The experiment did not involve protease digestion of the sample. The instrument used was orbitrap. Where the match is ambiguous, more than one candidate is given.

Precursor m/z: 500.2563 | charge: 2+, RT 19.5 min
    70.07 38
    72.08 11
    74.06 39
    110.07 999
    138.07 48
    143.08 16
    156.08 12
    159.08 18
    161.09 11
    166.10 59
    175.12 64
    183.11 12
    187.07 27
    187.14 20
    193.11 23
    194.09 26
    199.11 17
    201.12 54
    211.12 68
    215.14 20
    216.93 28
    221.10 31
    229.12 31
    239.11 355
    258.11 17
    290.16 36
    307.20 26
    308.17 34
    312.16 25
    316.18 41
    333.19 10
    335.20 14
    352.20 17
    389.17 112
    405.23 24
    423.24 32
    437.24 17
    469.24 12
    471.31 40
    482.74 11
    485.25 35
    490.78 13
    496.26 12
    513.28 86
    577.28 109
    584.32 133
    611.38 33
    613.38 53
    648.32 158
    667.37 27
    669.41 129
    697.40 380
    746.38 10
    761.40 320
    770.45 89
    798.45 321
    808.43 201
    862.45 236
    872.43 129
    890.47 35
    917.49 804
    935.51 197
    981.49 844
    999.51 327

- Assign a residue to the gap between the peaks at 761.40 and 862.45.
  gap=101.05; residue=threonine (T); residue mass=101.05

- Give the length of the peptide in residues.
  Length: 9 residues.

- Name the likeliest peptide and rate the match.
  HTIAPM[+15.9949]GTR (0.99)

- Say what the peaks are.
  70.07 = imm. P | 74.06 = imm. T | 110.07 = imm. H | 175.12 = y1 | 211.12 = a2 | 221.10 = b2-H2O | 239.11 = b2 | 333.19 = y3 | 352.20 = b3 | 405.23 = b4-H2O | 423.24 = b4 | 513.28 = y5-CH4SO | 577.28 = y5 | 584.32 = y6-CH4SO | 648.32 = y6 | 697.40 = y7-CH4SO | 761.40 = y7 | 798.45 = y8-CH4SO | 862.45 = y8 | 999.51 = parent

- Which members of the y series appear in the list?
  y1, y3, y5, y6, y7 and y8.